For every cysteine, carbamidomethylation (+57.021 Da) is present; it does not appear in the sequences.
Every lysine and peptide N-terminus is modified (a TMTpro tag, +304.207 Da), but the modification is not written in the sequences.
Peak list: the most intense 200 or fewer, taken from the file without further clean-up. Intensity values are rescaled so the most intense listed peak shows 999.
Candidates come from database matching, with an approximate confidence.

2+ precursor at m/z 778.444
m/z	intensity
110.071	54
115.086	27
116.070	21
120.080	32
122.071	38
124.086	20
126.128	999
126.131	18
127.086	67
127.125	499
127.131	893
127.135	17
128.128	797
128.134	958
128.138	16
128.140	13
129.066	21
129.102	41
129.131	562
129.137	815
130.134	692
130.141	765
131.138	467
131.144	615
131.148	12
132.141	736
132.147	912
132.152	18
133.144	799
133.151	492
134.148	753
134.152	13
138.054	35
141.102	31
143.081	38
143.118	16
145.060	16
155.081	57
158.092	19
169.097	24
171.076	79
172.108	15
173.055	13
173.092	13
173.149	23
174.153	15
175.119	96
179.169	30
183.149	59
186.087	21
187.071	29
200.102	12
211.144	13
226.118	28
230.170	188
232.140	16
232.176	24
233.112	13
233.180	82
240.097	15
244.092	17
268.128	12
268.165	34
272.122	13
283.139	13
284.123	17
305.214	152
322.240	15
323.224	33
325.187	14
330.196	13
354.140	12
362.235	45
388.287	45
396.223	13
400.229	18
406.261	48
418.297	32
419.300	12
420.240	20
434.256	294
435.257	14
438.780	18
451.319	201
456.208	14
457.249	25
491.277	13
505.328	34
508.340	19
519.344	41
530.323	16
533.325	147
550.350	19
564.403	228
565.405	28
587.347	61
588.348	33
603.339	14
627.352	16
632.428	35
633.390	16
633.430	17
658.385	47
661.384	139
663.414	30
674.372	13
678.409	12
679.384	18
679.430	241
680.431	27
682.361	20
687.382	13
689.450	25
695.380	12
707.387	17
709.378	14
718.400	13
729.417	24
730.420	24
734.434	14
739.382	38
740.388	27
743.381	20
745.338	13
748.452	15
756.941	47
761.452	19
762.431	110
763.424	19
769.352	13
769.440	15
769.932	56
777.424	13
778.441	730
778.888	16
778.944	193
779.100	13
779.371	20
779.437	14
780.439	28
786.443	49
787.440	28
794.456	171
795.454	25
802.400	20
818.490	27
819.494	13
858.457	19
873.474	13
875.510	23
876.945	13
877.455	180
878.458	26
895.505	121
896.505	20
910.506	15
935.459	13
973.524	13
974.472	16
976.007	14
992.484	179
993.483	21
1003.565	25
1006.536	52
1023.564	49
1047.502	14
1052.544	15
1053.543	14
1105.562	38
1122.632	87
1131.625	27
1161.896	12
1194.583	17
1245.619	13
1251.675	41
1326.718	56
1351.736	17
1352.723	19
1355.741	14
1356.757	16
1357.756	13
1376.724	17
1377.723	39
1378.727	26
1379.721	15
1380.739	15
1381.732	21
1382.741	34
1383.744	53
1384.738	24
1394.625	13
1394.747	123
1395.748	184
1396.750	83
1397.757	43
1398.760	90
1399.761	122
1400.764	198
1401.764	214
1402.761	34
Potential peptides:
  EVQTN(deam)DLK - very high, 99%
Calculated monoisotopic mass: 1554.8750 Da
Bond coverage: 7 of 7
Protein match: Small ribosomal subunit protein eS1 (RPS3A, P61247)
Position in protein: 175-182
Neutral mass: 1554.873 Da
Assigned peaks: 451.319 -> y1, 564.403 -> y2, 679.430 -> y3, 794.456 -> y4, 895.505 -> y5, 1023.564 -> y6, 1122.632 -> y7, 434.256 -> b1, 533.325 -> b2, 661.384 -> b3, 762.431 -> b4, 877.455 -> b5, 992.484 -> b6, 1105.562 -> b7, 1006.536 -> y6-NH3, 974.472 -> b6-H2O, 406.261 -> a1, 505.328 -> a2, 633.390 -> a3, 734.434 -> a4, 769.440 -> p-H2O^2, 769.932 -> p-NH3^2, 778.441 -> p^2, 305.214 -> intact tag, 126.128 -> tag reporter, 126.131 -> tag reporter, 127.125 -> tag reporter, 127.131 -> tag reporter, 127.135 -> tag reporter, 128.128 -> tag reporter, 128.134 -> tag reporter, 128.138 -> tag reporter, 128.140 -> tag reporter, 129.131 -> tag reporter, 129.137 -> tag reporter, 130.134 -> tag reporter, 130.141 -> tag reporter, 131.138 -> tag reporter, 131.144 -> tag reporter, 131.148 -> tag reporter, 132.141 -> tag reporter, 132.147 -> tag reporter, 132.152 -> tag reporter, 133.144 -> tag reporter, 133.151 -> tag reporter, 134.148 -> tag reporter, 134.152 -> tag reporter, 435.257 -> b1 13C, 565.405 -> y2 13C, 680.431 -> y3 13C, 778.944 -> p^2 13C, 795.454 -> y4 13C, 878.458 -> b5 13C, 896.505 -> y5 13C, 993.483 -> b6 13C

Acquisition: Taxonomy: Homo sapiens. Digestion of the proteins employed trypsin. Fragment spectra were generated by HCD and measured on Orbitrap Exploris 480.